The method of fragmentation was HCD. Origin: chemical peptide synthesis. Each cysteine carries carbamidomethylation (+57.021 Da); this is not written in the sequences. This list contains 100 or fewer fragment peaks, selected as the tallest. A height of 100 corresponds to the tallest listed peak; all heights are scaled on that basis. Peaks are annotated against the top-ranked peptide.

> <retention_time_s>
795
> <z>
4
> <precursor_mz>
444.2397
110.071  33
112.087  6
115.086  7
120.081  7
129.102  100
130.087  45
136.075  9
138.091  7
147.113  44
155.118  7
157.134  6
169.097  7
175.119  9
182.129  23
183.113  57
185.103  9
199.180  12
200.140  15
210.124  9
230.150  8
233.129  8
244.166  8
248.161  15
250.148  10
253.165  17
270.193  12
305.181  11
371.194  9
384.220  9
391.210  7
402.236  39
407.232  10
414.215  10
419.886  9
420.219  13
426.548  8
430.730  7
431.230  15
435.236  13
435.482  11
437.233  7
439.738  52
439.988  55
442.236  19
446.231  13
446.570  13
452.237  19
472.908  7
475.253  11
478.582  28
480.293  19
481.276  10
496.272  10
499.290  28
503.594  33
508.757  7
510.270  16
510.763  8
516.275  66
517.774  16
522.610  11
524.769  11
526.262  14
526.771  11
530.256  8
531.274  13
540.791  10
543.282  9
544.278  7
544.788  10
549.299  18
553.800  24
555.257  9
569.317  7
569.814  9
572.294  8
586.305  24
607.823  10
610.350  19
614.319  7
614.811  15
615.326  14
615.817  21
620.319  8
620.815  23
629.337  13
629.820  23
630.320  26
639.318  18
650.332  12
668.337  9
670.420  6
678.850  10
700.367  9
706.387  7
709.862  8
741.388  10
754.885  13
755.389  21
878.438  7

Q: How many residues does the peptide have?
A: Residue count: 16.

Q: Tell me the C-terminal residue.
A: It is lysine (K).

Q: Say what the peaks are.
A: {"y1 +K": 147.113, "y2 +T": 248.161, "y3 +G": 305.181, "y4 +P": 402.236, "y5 +P": 499.290, "y5++": 250.148, "y12++": 639.318, "y12+++": 426.548, "y13+++ +R": 478.582, "y14+++ +L": 516.275, "y15+++ +V": 549.299, "b15+++": 543.282, "y1-H2O": 129.102, "y1-NH3": 130.087, "y2-H2O": 230.150, "y4-H2O": 384.220, "y5-H2O": 481.276, "b2-H2O": 210.124, "b4-NH3": 480.293, "b6-NH3": 706.387, "b8-NH3": 878.438, "b9-NH3++": 517.774, "b10-NH3++": 586.305, "b11-NH3++": 629.820, "b14-H2O++": 754.885, "b14-NH3++": 755.389, "a2": 200.140, "precursor-H2O++++": 439.738, "precursor-NH3++++": 439.988, "LR internal": 270.193, "PEGDR internal": 555.257, "imm H": 110.071, "imm R-NH3": 112.087, "b11-NH3++ 13C": 630.320}

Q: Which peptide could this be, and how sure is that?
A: QVLRPEGDRHSPPGTK
Certainty: 0.99
Runners-up: none close